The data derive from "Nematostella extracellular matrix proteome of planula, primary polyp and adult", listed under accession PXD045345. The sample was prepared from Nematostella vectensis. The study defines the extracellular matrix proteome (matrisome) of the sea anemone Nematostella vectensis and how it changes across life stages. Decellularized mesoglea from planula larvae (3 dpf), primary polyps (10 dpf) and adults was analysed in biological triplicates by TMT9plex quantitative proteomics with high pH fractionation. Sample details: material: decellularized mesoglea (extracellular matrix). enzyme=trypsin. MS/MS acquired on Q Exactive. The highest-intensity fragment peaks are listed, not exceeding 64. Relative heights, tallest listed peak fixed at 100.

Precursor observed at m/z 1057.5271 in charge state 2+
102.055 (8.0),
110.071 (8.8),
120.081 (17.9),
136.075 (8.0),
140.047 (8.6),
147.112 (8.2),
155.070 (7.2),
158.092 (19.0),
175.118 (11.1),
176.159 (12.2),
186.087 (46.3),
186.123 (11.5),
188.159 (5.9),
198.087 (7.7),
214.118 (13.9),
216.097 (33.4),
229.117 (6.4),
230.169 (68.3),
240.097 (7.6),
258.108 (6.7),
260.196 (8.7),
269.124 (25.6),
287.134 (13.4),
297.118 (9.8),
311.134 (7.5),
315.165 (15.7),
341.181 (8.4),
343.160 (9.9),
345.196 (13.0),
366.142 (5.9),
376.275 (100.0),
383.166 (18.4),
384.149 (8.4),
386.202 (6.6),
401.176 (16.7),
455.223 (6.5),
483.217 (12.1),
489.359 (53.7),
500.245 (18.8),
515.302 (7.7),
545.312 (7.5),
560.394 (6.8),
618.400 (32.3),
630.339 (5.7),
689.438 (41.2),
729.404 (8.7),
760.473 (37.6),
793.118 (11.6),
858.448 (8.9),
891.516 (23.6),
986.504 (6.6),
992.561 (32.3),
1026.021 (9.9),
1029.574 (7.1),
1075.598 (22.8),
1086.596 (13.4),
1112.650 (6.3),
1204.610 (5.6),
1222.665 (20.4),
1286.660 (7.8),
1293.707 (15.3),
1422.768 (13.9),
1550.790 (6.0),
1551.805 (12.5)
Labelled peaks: 376.275 = y1 +K(+229.16) | 489.359 = y2 +I | 618.400 = y3 +E | 689.438 = y4 +A | 760.473 = y5 +A | 891.516 = y6 +M | 992.561 = y7 +T | 1286.660 = y9 +FM(+15.99) | 186.087 = b2 +NA | 287.134 = b3 +T | 401.176 = b4 +N | 500.245 = b5 +V | 1075.598 = y8-CH4SO | 1222.665 = y9-CH4SO | 1293.707 = y10-CH4SO | 269.124 = b3-H2O | 383.166 = b4-H2O | 384.149 = b4-NH3 | 483.217 = b5-NH3 | 158.092 = a2 | 186.123 = NV-CO internal | 198.087 = TN-H2O internal | 214.118 = NV internal | 216.097 = TN internal | 229.117 = VE internal | 240.097 = EQ-H2O internal | 258.108 = EQ internal | 315.165 = TNV internal | 343.160 = NVE internal | 386.202 = ATNV internal | 102.055 = E immonium | 120.081 = F immonium | 230.169 = tag ion
Putative peptide: NATNVEQAFM(+15.99)TMAAEIK(+229.16) [very strong, 99%]
Modified residues: oxidation on M10 and a TMT 6/10/11-plex tag on K17; Formula: C87[13C]4H149N22[15N]O30S2; Calculated mass: 2113.0387 Da; Precursor error: +0.5 ppm; Bonds covered: 12 of 16; Taxon: Nematostella vectensis; Residues whose order the peaks leave open: N1-A2, E6-A8, F9-M10